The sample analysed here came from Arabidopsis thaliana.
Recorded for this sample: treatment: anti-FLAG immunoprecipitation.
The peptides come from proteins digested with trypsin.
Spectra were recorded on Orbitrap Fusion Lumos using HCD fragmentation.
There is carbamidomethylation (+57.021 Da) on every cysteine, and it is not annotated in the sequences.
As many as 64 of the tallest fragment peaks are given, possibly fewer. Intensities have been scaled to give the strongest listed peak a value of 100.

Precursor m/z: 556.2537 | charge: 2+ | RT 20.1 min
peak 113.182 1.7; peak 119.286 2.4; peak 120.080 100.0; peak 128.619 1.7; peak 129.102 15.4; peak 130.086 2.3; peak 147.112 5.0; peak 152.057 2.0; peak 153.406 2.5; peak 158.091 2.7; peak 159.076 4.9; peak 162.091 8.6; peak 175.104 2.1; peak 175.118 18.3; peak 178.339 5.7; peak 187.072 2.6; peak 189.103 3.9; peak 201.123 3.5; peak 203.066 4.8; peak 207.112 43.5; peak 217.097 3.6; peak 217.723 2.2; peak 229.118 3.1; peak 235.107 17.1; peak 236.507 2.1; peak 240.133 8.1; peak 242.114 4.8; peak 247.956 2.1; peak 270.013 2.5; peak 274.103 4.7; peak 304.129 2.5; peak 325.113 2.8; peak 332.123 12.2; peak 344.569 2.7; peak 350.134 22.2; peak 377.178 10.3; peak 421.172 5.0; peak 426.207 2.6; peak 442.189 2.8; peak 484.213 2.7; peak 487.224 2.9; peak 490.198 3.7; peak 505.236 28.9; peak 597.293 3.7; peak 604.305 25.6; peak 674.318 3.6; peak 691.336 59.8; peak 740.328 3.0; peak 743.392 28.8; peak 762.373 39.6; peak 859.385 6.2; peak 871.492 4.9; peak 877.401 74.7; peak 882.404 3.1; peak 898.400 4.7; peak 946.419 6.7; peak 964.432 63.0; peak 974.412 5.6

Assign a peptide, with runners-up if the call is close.
  FSDASVQSDR [high]

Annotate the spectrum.
120.080 imm F, 158.091 y1-NH3, 159.076 internal AS, 175.118 y1, 187.072 internal DA, 203.066 internal SD, 207.112 a2, 217.097 b2-H2O, 235.107 b2, 274.103 internal SDA, 332.123 b3-H2O, 350.134 b3, 377.178 y3, 421.172 b4, 487.224 y4-H2O, 490.198 b5-H2O, 505.236 y4, 604.305 y5, 691.336 y6, 762.373 y7, 859.385 y8-H2O, 877.401 y8, 946.419 y9-H2O, 964.432 y9

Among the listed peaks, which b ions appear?
b2, b3 and b4.

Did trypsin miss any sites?
Missed cleavages: none.